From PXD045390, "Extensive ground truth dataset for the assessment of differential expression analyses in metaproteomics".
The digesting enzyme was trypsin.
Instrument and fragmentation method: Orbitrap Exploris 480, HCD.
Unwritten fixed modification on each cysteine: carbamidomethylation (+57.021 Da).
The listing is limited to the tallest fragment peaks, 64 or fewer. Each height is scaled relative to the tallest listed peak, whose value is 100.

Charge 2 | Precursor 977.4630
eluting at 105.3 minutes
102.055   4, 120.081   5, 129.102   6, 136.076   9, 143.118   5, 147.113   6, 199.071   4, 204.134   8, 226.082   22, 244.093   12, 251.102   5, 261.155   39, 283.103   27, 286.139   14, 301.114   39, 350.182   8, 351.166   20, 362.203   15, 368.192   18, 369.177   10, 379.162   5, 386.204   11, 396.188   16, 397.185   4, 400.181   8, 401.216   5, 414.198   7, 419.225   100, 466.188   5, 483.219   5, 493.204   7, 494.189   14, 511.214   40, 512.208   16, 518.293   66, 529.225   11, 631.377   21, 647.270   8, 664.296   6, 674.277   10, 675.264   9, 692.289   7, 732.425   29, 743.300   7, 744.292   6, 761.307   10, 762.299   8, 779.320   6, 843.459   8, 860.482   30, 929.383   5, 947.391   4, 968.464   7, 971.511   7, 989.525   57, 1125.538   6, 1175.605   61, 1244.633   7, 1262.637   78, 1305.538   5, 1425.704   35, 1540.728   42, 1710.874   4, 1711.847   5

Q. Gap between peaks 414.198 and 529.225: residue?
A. The step is 115.027; aspartate (D) has residue mass 115.027 and matches it.

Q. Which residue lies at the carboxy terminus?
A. Lysine [K].

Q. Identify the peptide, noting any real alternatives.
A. ENGLDYSWEQTIVGTGGK
Assignment confidence: 99%

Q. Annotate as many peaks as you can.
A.
147.113 y1 +K
204.134 y2 +G
261.155 y3 +G
362.203 y4 +T
419.225 y5 +G
518.293 y6 +V
631.377 y7 +I
732.425 y8 +T
860.482 y9 +Q
989.525 y10 +E
1175.605 y11 +W
1262.637 y12 +S
1425.704 y13 +Y
1540.728 y14 +D
244.093 b2 +EN
301.114 b3 +G
414.198 b4 +L
529.225 b5 +D
692.289 b6 +Y
779.320 b7 +S
129.102 y1-H2O
401.216 y5-H2O
843.459 y9-NH3
971.511 y10-H2O
1244.633 y12-H2O
226.082 b2-H2O
283.103 b3-H2O
396.188 b4-H2O
511.214 b5-H2O
674.277 b6-H2O
675.264 b6-NH3
761.307 b7-H2O
762.299 b7-NH3
947.391 b8-H2O
1305.538 b11-H2O
102.055 a1
386.204 a4
664.296 a6
968.464 precursor-H2O++
251.102 internal YS
286.139 internal GLD
400.181 internal NGLD
136.076 imm. Y